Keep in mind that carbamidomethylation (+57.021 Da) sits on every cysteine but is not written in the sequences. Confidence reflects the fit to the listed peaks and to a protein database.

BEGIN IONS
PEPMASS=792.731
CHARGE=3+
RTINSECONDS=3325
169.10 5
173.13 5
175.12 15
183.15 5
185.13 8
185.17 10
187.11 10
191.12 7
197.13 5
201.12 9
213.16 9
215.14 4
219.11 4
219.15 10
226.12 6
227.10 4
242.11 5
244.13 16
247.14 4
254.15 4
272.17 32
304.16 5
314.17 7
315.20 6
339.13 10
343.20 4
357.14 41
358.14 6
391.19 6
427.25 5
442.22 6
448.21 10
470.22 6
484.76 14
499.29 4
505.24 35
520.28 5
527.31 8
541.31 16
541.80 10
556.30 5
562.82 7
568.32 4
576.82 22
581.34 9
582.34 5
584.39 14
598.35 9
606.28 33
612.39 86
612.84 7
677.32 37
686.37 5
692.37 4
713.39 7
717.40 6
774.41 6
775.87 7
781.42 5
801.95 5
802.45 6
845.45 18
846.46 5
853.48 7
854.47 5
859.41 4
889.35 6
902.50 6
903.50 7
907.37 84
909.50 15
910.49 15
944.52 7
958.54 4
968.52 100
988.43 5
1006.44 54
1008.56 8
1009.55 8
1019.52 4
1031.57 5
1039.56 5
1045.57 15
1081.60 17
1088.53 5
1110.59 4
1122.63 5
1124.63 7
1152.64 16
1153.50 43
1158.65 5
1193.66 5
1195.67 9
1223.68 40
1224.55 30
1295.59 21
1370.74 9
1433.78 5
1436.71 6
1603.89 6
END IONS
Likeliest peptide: RTLAGLPGSDIAAFVDDATGGSRE [0.99]
Calculated monoisotopic mass: 2375.1717 Da; Explained intensity: 63%; Cleavages seen: 15 of 23; Organism: Frankia alni; Observed mass: 2375.171 Da; Order not fixed by the main ion series: R1-G5, P7-S9, R23-E24
Fragment annotation:
b10	968.52
b6	612.39
y9	907.37
y10	1006.44
y11	1153.50
int. PGSD	357.14
b13	1223.68
y7	677.32
y5	505.24
y6	606.28
y12	1224.55
b12^2	576.82
y13	1295.59
b11	1081.60
b12	1152.64
a6	584.39
b10^2	484.76
y4	448.21
int. FV-CO	219.15
b14	1370.74
a13	1195.67
int. LA	185.13
b9	853.48
int. AF-CO	191.12
y9-H2O	889.35
int. PGSDI	470.22
y3	391.19
y2	304.16
y10-H2O	988.43
int. TL-H2O	197.13
int. PGS	242.11
b9^2	427.25
int. FV	247.14
int. TLAG	343.20
int. AF	219.11
b12-NH3^2	568.32
int. TL	215.14
b5	499.29

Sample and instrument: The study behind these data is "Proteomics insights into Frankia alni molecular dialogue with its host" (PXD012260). Organism: Frankia alni ACN14a. Sample conditions: strain: ACN14a. Enzymatic digestion was performed using trypsin. The mass spectrometer used for acquisition was Q Exactive.